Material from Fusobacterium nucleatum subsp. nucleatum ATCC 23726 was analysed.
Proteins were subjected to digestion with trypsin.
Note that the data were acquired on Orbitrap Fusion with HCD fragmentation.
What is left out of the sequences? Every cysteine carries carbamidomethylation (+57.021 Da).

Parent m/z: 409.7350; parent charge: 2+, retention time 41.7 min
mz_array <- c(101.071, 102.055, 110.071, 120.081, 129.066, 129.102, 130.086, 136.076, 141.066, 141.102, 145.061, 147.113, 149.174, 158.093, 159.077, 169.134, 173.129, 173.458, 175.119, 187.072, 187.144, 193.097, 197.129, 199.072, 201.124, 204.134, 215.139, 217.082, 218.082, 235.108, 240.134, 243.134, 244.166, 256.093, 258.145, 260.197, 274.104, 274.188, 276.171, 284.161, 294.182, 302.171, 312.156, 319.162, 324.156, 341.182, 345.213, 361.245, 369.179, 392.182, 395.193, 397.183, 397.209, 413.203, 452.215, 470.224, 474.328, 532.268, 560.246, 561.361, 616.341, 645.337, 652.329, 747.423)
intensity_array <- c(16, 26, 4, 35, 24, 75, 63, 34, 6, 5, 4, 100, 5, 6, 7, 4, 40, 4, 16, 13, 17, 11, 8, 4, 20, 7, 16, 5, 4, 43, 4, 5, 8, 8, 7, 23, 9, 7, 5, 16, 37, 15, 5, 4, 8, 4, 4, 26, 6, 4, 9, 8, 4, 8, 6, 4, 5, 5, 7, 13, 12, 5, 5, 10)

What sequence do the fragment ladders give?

Precursor (2+) at m/z 409.7350: neutral mass 817.455 Da.

For the y series, read from the C-terminus and start from water plus a proton (19.018):
y1 147.113: +128.095 = K
y2 260.197: +113.084 = L/I
y3 361.245: +101.048 = T
y4 474.328: +113.083 = L/I
y5 561.361: +87.033 = S
y ion 747.423: +186.062 = a gap, perhaps W, or A + D, or E + G
From the last y ion to the intact peptide (MH+): 71.04 = A

What the steps support is A[gap 186.062]SLTLK; they leave the rest open. Leu and Ile weigh the same, so both are written L.

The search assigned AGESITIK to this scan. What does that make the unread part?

GE weighs 186.064, for the gap of 186.062.
Whole peptide: calculated 817.455 Da, measured 817.455.

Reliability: 0.99
Peak identities:
- a2, 101.07
- immonium E, 102.06
- b2, 129.07
- y1-18, 129.10
- y1-17, 130.09
- y1, 147.11
- internal GES-18, 256.09
- y2, 260.20
- internal GES, 274.10
- internal SIT-18, 284.16
- internal SIT, 302.17
- y3, 361.25
- y4, 474.33
- y5, 561.36
- y7, 747.42